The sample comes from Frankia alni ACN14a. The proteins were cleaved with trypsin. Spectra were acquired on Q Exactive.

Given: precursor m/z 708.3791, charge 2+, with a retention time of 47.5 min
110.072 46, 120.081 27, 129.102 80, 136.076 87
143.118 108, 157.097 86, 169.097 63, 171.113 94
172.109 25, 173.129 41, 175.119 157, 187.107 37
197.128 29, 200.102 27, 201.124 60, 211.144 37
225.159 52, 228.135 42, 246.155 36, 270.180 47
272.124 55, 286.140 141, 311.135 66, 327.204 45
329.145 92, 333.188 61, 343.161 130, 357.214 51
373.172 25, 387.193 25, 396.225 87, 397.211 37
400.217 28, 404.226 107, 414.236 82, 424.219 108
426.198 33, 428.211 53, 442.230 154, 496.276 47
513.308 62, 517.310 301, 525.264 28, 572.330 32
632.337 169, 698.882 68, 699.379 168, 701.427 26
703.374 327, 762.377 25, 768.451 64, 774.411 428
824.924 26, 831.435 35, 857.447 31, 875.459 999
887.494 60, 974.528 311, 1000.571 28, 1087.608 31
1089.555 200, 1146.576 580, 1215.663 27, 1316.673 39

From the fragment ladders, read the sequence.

Given a precursor m/z of 708.3791 and a charge of 2+, the neutral mass equals 1414.744 Da.

Starting from water plus a proton (19.018), the y series reads from the C-terminus:
y1 175.119: +156.101 = R
y2 246.155: +71.036 = A
y3 333.188: +87.033 = S
y4 404.226: +71.038 = A
y5 517.310: +113.084 = L/I
y6 632.337: +115.027 = D
y7 703.374: +71.037 = A
y8 774.411: +71.037 = A
y9 875.459: +101.048 = T
y10 974.528: +99.069 = V
y11 1089.555: +115.027 = D
y12 1146.576: +57.021 = G
y14 1316.673: +170.097 = a gap that may be A + V, or G + L/I (this step gives no order)
What remains between the final y ion and the whole peptide (MH+)? 99.08 = V

b series read N-terminus first; origin at a proton (1.007):
b ion 157.097: +156.090 = a gap that may be R, or G + V (this step gives no order)
b ion 270.180: +113.083 = L/I
b ion 327.204: +57.024 = G
b ion 442.230: +115.026 = D

Given the precursor mass, the b ion at 157.097 and the y ion at 1316.673 break bonds that are 57.01 apart: G

The peptide comes out as VGIGDVTAADIASAR, calculated mass 1414.742 Da. The masses do not tell L from I, so that choice is not read from the ladders.

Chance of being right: 99%
Fragment matches: 129.102 -> a2 | 143.118 -> GI-CO internal | 157.097 -> b2 | 171.113 -> GI internal | 173.129 -> VT-CO internal | 175.119 -> y1 | 201.124 -> VT internal | 228.135 -> GIG internal | 246.155 -> y2 | 270.180 -> b3 | 272.124 -> GDV internal | 286.140 -> IGD internal | 327.204 -> b4 | 333.188 -> y3 | 343.161 -> GIGD internal | 373.172 -> GDVT internal | 404.226 -> y4 | 414.236 -> a5 | 424.219 -> b5-H2O | 442.230 -> b5 | 517.310 -> y5 | 632.337 -> y6 | 699.379 -> parent-H2O++ | 703.374 -> y7 | 774.411 -> y8 | 857.447 -> y9-H2O | 875.459 -> y9 | 974.528 -> y10 | 1089.555 -> y11 | 1146.576 -> y12 | 1316.673 -> y14